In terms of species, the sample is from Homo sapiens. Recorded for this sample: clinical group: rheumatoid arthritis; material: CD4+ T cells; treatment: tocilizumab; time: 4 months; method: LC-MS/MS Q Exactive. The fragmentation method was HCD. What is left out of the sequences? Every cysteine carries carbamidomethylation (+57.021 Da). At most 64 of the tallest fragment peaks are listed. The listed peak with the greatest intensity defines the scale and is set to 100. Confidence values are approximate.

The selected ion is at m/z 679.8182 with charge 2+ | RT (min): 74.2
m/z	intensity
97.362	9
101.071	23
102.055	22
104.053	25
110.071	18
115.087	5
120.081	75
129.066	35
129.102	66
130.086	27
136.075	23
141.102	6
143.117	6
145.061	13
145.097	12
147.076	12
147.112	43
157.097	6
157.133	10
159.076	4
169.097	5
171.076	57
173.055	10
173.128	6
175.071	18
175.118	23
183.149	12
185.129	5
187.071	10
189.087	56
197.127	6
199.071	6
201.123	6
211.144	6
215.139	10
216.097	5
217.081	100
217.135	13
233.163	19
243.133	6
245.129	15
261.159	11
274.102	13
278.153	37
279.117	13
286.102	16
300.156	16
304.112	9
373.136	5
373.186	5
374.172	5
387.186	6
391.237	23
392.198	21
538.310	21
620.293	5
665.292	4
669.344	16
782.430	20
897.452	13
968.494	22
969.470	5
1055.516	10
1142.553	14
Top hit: TDSSGELMFLMK
Reliability: 0.99
Mass error: -2.9 ppm
Matched intensity: 72%
Backbone bonds with an ion: 9 of 11
Order not fixed by the main ion series: T1-D2, G5-E6
Assignments:
97.362	9	unknown
101.071	23	unknown
102.055	22	imm(E)
104.053	25	imm(M)
110.071	18	unknown
115.087	5	unknown
120.081	75	imm(F)
129.066	35	unknown
129.102	66	y1-H2O
130.086	27	y1-NH3
136.075	23	unknown
141.102	6	unknown
143.117	6	unknown
145.061	13	internal-SG
145.097	12	unknown
147.076	12	internal-SS-CO
147.112	43	y1
157.097	6	unknown
157.133	10	unknown
159.076	4	internal-GE-CO
169.097	5	unknown
171.076	57	unknown
173.055	10	unknown
173.128	6	unknown
175.071	18	internal-SS
175.118	23	unknown
183.149	12	unknown
185.129	5	unknown
187.071	10	internal-GE
189.087	56	a2
197.127	6	unknown
199.071	6	b2-H2O
201.123	6	unknown
211.144	6	unknown
215.139	10	internal-EL-CO
216.097	5	unknown
217.081	100	b2
217.135	13	internal-LM-CO
233.163	19	internal-FL-CO
243.133	6	internal-EL
245.129	15	internal-LM
261.159	11	internal-FL
274.102	13	internal-SGE
278.153	37	y2
279.117	13	internal-MF
286.102	16	b3-H2O
300.156	16	internal-GEL
304.112	9	b3
373.136	5	b4-H2O
373.186	5	unknown
374.172	5	internal-ELM
387.186	6	internal-SGEL
391.237	23	y3
392.198	21	internal-LMF
538.310	21	y4
620.293	5	y11-H2O 2+
665.292	4	unknown
669.344	16	y5
782.430	20	y6
897.452	13	unknown
968.494	22	y8
969.470	5	unknown
1055.516	10	y9
1142.553	14	y10